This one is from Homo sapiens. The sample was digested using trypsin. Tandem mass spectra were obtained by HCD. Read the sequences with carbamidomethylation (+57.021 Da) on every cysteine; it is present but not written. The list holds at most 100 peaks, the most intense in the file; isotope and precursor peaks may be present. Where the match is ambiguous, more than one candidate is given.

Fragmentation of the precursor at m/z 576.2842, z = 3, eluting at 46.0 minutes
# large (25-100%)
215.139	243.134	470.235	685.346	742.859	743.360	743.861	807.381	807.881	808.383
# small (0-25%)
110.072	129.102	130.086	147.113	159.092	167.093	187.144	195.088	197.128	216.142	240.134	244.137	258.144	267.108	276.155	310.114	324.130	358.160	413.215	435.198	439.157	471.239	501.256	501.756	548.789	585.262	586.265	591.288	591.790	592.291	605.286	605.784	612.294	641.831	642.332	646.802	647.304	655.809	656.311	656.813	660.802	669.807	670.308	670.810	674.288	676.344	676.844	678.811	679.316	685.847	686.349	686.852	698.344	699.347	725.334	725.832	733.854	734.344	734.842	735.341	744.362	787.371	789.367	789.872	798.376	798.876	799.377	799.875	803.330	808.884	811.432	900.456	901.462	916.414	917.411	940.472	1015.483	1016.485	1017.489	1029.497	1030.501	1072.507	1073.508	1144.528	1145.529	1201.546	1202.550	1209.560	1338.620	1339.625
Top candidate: LEDSWRELIDGHEK
ID confidence: 0.99
Modified residues: none; Molecular formula: C75H115N21O26; Theoretical neutral mass: 1725.8322 Da; Precursor mass error: -0.8 ppm; Backbone bonds with an ion: 13 of 13; Source protein: Pleckstrin homology domain-containing family G member 5 (PLEKHG5, O94827); Precursor neutral mass: 1725.831 Da
Interpreted peaks: [(147.113, "y(1) +K"), (276.155, "y(2) +E"), (413.215, "y(3) +H"), (470.235, "y(4) +G"), (585.262, "y(5) +D"), (698.344, "y(6) +I"), (811.432, "y(7) +L"), (940.472, "y(8) +E"), (548.789, "y(9)++ +R"), (641.831, "y(10)++ +W"), (685.346, "y(11)++ +S"), (742.859, "y(12)++ +D"), (807.381, "y(13)++ +E"), (243.134, "b(2) +LE"), (358.160, "b(3) +D"), (787.371, "b(6) +SWR"), (916.414, "b(7) +E"), (1029.497, "b(8) +L"), (129.102, "y(1)-H2O"), (130.086, "y(1)-NH3"), (258.144, "y(2)-H2O"), (676.344, "y(11)-H2O++"), (733.854, "y(12)-H2O++"), (734.344, "y(12)-NH3++"), (798.376, "y(13)-H2O++"), (215.139, "a(2)"), (167.093, "int(GH-CO)"), (195.088, "int(GH)"), (267.108, "int(HE)"), (310.114, "int(DGH)"), (324.130, "int(GHE)"), (439.157, "int(DGHE)"), (110.072, "imm. H"), (159.092, "imm. W"), (216.142, "a(2) 13C"), (244.137, "b(2) 13C"), (471.239, "y(4) 13C"), (586.265, "y(5) 13C"), (642.332, "y(10)++ 13C"), (676.844, "y(11)-H2O++ 13C"), (685.847, "y(11)++ 13C"), (686.349, "y(11)++ 13C2"), (686.852, "y(11)++ 13C3"), (699.347, "y(6) 13C"), (734.842, "y(12)-NH3++ 13C"), (735.341, "y(12)-NH3++ 13C2"), (743.360, "y(12)++ 13C"), (743.861, "y(12)++ 13C2"), (744.362, "y(12)++ 13C3"), (798.876, "y(13)-H2O++ 13C"), (799.377, "y(13)-H2O++ 13C2"), (799.875, "y(13)-H2O++ 13C3"), (807.881, "y(13)++ 13C"), (808.383, "y(13)++ 13C2"), (808.884, "y(13)++ 13C3"), (917.411, "b(7) 13C"), (1030.501, "b(8) 13C")]